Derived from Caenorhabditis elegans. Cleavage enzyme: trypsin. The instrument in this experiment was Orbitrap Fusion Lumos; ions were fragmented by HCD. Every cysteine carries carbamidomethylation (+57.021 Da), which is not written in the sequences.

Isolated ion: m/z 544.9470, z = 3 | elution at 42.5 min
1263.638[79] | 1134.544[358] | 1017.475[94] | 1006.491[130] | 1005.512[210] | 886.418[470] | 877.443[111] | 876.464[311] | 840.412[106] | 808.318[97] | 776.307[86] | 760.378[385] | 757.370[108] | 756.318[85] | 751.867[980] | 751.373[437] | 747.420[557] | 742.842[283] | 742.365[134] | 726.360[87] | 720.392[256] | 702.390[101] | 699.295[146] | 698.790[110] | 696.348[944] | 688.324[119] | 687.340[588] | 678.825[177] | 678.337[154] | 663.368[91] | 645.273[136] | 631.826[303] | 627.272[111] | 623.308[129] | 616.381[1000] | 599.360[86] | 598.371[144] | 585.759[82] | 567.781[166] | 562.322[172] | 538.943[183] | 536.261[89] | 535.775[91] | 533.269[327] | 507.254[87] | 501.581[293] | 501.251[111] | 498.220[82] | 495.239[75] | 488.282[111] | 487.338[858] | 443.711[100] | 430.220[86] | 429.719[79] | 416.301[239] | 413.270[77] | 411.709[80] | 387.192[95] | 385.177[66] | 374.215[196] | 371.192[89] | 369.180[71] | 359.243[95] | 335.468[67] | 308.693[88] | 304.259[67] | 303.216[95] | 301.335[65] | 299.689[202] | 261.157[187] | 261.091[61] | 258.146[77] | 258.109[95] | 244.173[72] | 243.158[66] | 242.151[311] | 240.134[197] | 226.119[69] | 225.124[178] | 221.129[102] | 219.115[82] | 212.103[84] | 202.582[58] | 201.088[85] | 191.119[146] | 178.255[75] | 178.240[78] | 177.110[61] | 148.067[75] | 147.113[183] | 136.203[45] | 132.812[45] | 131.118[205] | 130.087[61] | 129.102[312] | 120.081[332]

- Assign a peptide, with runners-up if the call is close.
  LQEKEEEMEALRK
ID confidence: 99%
Other contenders: none close

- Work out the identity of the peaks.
  y1-H2O = 129.102, y1-NH3 = 130.087, y1 = 147.113, int. EA = 201.088, b2-NH3 = 225.124, int. EK-H2O = 240.134, b2 = 242.151, y4++ = 244.173, int. QE = 258.109, int. EK = 258.146, int. EM = 261.091, y5-H2O++ = 299.689, y2 = 303.216, y5++ = 308.693, int. EKE-H2O = 369.180, b3 = 371.192, y6++ = 374.215, int. EKE = 387.192, y3 = 416.301, y7-NH3++ = 430.220, b7++ = 443.711, y4 = 487.338, y12+++ = 507.254, precursor-H2O+++ = 538.943, y9++ = 567.781, y5-H2O = 598.371, y5-NH3 = 599.360, y5 = 616.381, y10-NH3++ = 623.308, y10++ = 631.826, y11-H2O++ = 687.340, y11++ = 696.348, y6 = 747.420, y12-H2O++ = 751.373, y12-NH3++ = 751.867, b6 = 757.370, y12++ = 760.378, y7 = 876.464, b7 = 886.418, y8 = 1005.512, y9 = 1134.544